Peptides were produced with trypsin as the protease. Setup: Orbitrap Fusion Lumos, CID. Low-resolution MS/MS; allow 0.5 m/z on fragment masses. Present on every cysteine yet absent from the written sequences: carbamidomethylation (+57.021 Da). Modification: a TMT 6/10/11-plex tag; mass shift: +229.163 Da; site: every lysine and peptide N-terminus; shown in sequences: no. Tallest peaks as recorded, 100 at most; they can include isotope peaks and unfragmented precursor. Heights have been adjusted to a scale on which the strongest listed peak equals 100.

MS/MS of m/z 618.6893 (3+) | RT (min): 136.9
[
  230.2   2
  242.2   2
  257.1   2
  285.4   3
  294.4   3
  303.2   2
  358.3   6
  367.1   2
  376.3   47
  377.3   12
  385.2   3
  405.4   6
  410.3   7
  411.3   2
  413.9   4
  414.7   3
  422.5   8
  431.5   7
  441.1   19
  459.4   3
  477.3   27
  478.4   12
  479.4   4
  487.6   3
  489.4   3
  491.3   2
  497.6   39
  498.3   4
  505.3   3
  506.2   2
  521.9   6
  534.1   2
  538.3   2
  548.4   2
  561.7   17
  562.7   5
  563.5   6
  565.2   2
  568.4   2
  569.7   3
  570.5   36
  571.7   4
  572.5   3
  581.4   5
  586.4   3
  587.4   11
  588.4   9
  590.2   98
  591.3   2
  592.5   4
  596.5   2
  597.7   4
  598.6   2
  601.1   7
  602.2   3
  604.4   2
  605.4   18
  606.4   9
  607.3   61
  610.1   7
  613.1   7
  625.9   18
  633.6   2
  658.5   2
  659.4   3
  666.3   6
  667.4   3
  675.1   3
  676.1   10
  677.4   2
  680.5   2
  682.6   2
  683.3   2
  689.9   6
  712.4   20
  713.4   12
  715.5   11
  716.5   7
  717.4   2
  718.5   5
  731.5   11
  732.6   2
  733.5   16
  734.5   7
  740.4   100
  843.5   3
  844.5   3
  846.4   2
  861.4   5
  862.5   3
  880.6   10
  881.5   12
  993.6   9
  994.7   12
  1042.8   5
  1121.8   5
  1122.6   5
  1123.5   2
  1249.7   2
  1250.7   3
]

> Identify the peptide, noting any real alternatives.
STFFPALQGAQTK - 99%

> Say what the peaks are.
376.3 → y1
477.3 → y2
605.4 → y3
733.5 → y5
431.5 → y6++
712.4 → b4
880.6 → b6
441.1 → b6++
993.6 → b7
497.6 → b7++
1121.8 → b8
561.7 → b8++
590.2 → b9++
1249.7 → b10
587.4 → y3-H2O
659.4 → y4-NH3
715.5 → y5-H2O
422.5 → y6-H2O++
377.3 → y1 M+1
478.4 → y2 M+1
606.4 → y3 M+1
713.4 → b4 M+1
734.5 → y5 M+1

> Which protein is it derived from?
Tryptophan--tRNA ligase, cytoplasmic (WARS1, P23381), residues 337 to 349.

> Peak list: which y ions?
y1, y2, y3, y5 and y6.

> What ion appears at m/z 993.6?
The m/z 993.6 peak is b7, meaning the first 7 residues (STFFPAL), charge 1+.